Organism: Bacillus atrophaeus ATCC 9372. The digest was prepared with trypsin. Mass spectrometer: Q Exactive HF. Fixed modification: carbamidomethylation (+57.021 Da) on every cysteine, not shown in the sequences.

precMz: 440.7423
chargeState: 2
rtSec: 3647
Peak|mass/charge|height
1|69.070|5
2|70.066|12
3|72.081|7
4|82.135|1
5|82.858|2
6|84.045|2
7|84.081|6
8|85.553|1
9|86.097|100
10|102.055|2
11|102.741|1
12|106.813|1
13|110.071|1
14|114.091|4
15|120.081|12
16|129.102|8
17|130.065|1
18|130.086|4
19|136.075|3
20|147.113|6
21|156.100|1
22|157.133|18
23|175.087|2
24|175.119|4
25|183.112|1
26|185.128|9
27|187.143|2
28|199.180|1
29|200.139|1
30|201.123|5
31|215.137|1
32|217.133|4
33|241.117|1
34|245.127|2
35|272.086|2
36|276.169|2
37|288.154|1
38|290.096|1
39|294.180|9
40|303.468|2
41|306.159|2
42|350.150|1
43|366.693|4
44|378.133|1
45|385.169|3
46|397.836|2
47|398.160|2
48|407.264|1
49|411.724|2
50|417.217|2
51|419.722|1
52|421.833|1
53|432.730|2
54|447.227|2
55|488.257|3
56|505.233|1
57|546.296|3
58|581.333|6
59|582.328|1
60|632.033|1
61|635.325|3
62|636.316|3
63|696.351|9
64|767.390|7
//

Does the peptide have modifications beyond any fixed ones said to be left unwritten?
No modification to report.

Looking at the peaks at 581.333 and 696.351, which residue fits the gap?
Gap 115.018: aspartate (D), residue mass 115.027.

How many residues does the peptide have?
It contains 8 residues.

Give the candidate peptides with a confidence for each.
IADSSLFK [confident]

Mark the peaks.
m/z 84.081: imm(K-NH3)
m/z 86.097: imm(L/I)
m/z 120.081: imm(F)
m/z 129.102: y1-H2O
m/z 130.086: y1-NH3
m/z 147.113: y1
m/z 157.133: a2
m/z 183.112: internal SL-H2O
m/z 185.128: b2
m/z 201.123: internal SL
m/z 272.086: internal DSS-H2O
m/z 276.169: y2-H2O
m/z 288.154: internal SSL
m/z 290.096: internal DSS
m/z 294.180: y2
m/z 407.264: y3
m/z 581.333: y5
m/z 696.351: y6
m/z 767.390: y7

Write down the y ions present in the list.
y1, y2, y3, y5, y6 and y7.

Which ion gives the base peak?
The ion imm(L/I) gives the peak at m/z 86.097; it corresponds to the immonium ion of leucine or isoleucine.

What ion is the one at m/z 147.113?
The peak at m/z 147.113 belongs to y1, i.e. the last residue (K), charge 1+.